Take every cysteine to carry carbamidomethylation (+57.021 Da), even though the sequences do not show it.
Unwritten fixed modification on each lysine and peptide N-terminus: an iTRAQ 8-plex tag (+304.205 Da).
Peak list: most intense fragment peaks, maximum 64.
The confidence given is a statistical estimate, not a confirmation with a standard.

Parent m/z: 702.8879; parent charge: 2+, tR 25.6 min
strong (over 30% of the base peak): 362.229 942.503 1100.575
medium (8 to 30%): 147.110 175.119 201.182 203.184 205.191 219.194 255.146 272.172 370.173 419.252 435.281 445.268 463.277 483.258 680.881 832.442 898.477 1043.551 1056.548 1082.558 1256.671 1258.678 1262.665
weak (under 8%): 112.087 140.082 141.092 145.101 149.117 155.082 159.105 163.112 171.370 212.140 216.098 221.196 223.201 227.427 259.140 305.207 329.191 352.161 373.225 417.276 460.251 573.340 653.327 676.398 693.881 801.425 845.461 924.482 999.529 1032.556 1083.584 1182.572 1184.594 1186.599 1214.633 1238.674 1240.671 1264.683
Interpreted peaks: [(175.12, "y1"), (272.17, "y2"), (373.23, "y3"), (460.25, "y4"), (573.34, "y5"), (845.46, "y8"), (942.50, "y9"), (1043.55, "y10"), (362.23, "b1"), (463.28, "b2"), (832.44, "b6"), (1032.56, "b8"), (255.15, "y2-NH3"), (924.48, "y9-H2O"), (445.27, "b2-H2O"), (435.28, "a2"), (693.88, "parent-H2O(2+)"), (370.17, "internal-PGSQ"), (483.26, "internal-PGSQL"), (112.09, "Imm-R-NH3")]
Matches:
1. GTPGSQLSTPR (very high)
Modifications: only the fixed ones | Matched intensity: 39% | Bonds covered: 8 of 10 | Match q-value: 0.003 | Organism: Capra hircus

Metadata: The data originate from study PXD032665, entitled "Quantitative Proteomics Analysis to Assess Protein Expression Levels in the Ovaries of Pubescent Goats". Sample species: Capra hircus. Conditions of this sample: strain: Anhui white goat; material: ovary; itraq mix: prepubertal and pubertal ovaries. Cleavage enzyme: trypsin. Instrument for these spectra: Q Exactive HF.